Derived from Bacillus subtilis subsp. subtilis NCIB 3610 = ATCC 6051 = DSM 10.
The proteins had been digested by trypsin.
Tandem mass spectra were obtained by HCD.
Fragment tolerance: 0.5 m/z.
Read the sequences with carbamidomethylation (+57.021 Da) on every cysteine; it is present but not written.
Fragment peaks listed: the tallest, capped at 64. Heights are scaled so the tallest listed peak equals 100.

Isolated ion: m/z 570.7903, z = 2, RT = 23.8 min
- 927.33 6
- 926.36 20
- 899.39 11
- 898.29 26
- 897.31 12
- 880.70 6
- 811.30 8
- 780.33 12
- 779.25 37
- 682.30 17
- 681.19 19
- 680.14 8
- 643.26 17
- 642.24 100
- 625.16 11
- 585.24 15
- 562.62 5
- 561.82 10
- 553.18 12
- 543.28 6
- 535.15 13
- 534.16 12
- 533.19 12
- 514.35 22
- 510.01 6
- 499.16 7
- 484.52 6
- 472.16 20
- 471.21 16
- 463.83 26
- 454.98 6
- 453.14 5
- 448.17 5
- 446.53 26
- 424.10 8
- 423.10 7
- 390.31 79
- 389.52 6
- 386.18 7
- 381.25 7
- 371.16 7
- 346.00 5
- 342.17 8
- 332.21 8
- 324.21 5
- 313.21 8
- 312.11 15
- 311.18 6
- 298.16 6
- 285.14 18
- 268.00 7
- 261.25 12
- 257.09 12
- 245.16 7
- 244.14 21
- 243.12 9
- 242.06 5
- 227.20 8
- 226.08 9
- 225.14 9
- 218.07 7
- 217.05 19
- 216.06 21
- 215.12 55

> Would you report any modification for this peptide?
No modifications to list.

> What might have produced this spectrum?
LTFHGICHR (99%)

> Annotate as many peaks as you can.
  312.11 y2
  472.16 y3
  585.24 y4
  642.24 y5
  779.25 y6
  390.31 y6^2
  926.36 y7
  463.83 y7^2
  514.35 y8^2
  215.12 b2
  499.16 b4
  811.30 b7-H2O
  471.21 a4
  561.82 precursor-H2O^2
  643.26 y5 13C
  780.33 y6 13C
  927.33 y7 13C

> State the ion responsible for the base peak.
The peak at m/z 642.24 is the ion y5, which here means the last 5 residues (GICHR), charge 1+.

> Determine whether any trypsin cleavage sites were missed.
None were missed.